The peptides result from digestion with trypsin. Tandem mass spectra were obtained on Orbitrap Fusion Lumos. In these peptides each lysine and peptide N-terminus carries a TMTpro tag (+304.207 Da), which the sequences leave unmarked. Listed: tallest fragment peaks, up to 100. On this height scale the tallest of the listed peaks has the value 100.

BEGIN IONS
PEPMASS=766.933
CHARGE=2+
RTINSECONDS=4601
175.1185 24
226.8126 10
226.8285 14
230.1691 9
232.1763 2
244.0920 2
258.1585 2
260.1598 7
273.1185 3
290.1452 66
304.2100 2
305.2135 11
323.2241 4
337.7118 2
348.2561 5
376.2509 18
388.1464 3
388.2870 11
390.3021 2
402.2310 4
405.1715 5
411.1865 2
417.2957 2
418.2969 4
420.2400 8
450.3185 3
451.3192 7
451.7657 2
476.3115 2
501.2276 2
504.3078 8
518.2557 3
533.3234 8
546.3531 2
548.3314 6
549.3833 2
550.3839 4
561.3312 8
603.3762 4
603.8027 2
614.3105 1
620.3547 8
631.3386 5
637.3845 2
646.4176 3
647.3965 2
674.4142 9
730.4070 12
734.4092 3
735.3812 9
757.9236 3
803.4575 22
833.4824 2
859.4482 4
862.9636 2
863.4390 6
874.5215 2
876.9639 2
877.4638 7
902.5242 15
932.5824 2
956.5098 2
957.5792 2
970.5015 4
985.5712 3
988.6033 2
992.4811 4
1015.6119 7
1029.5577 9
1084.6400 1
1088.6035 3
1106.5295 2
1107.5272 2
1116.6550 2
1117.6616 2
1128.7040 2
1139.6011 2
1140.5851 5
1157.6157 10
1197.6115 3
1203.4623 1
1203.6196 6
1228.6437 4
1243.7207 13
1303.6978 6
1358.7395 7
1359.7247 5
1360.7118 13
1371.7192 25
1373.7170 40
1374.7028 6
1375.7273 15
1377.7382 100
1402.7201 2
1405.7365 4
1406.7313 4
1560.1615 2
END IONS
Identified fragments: 175.1185: y1 +R; 290.1452: y2 +D; 405.1715: y3 +D; 518.2557: y4 +L; 631.3386: y5 +L; 730.4070: y6 +V; 859.4482: y7 +E; 1029.5577: y9 +GI; 1157.6157: y10 +Q; 376.2509: b1 +A; 504.3078: b2 +Q; 561.3312: b3 +G; 674.4142: b4 +I; 803.4575: b5 +E; 902.5242: b6 +V; 1015.6119: b7 +L; 1243.7207: b9 +LD; 1358.7395: b10 +D; 273.1185: y2-NH3; 388.1464: y3-NH3; 501.2276: y4-NH3; 614.3105: y5-NH3; 1139.6011: y10-H2O; 1140.5851: y10-NH3; 348.2561: a1; 476.3115: a2; 646.4176: a4; 757.9236: prec-H2O++; 305.2135: cleaved tag
Likeliest peptide: AQGIEVLLDDR
Match probability: 0.99
Alternative assignments: none
Molecular formula: C60[13C]7H114N16[15N]2O22; Monoisotopic mass: 1531.8531 Da; Backbone bonds with an ion: 10 of 10; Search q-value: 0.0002; Neutral mass: 1531.851 Da